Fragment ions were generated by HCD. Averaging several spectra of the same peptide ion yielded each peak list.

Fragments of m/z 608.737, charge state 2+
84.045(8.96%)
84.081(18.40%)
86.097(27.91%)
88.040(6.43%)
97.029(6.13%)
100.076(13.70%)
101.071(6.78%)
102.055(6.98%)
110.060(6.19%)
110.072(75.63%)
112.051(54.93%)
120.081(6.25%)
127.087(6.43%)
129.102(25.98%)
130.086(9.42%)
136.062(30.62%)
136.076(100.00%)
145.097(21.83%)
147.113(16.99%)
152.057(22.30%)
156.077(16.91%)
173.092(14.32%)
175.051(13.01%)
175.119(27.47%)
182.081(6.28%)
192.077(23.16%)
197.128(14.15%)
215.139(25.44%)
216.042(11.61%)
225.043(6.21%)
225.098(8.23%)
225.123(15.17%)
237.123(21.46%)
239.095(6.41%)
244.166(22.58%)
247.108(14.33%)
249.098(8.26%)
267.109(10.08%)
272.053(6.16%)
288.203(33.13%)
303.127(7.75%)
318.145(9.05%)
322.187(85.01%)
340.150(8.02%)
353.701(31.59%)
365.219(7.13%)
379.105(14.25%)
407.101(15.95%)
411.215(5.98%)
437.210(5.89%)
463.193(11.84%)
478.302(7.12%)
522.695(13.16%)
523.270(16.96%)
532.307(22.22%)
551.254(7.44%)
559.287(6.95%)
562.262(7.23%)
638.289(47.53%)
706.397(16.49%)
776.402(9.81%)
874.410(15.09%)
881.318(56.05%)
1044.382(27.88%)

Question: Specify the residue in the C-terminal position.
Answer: Arginine, written R.

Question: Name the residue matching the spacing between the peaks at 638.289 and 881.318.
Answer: The gap comes to 243.029. The residue that fits is tyrosine (Y) with phosphorylation, residue mass 243.030.

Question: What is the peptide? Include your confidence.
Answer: ATYY[Phospho]SNDFR
Reliability: almost certain, 99%
Also possible: nothing close

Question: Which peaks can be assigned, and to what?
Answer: y1 (175.119), y2 (322.187), y3 (437.210), y4 (551.254), y5 (638.289), y6 (881.318), y7 (1044.382), y7^2 (522.695), b2 (173.092), b3-H2O (318.145), a2 (145.097), immonium D (88.040), immonium F (120.081), immonium Y (136.076), immonium Y(ph) (216.042)

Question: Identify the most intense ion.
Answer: Identity of m/z 136.076: immonium Y - the immonium ion of tyrosine.

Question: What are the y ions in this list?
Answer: y1, y2, y3, y4, y5, y6 and y7.

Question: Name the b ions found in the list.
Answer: b2.

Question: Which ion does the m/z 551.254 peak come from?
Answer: m/z 551.254, ion y4, the last 4 residues (NDFR), charge 1+.